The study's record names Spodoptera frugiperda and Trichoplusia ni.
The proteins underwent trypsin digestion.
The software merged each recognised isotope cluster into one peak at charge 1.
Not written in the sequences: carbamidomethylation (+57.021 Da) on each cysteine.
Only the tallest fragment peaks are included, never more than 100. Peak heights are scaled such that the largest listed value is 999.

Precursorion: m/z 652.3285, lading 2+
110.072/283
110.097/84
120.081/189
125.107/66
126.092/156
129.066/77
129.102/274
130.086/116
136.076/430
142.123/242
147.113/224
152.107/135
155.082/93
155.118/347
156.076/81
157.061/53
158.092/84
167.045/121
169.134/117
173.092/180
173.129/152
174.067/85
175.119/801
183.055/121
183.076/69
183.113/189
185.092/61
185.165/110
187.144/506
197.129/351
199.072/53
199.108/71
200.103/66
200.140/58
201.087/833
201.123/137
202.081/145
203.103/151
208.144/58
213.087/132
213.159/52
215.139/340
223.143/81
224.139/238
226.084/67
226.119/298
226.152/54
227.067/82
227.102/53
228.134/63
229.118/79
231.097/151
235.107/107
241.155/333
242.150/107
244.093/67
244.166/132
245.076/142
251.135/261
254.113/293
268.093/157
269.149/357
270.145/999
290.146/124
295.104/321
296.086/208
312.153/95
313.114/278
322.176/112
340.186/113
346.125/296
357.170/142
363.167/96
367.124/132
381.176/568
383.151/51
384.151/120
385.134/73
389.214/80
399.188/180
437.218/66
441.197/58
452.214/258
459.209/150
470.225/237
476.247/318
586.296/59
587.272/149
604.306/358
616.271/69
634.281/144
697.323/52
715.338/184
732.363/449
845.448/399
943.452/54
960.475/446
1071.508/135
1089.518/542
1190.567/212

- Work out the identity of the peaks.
    158.092 y(1)-NH3
  175.119 y(1)
  187.144 a(2)
  197.129 b(2)-H2O
  215.139 b(2)
  290.146 y(2)
  346.125 internal TED
  389.214 y(3)
  441.197 b(4)-H2O
  459.209 b(4)
  476.247 y(4)
  586.296 y(5)-H2O
  604.306 y(5)
  715.338 y(6)-NH3
  732.363 y(6)
  845.448 y(7)
  943.452 y(8)-NH3
  960.475 y(8)
  1071.508 y(9)-H2O
  1089.518 y(9)
  1190.567 y(10)

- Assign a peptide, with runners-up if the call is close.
  LTEDLQQSVDR, 0.99

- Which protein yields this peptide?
  Muscle M-line assembly protein unc-89 (LOC118275371, A0A9R0EP48, Spodoptera frugiperda), residues 875 to 885 (shared; other genes: 1).

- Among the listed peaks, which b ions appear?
  b2 and b4.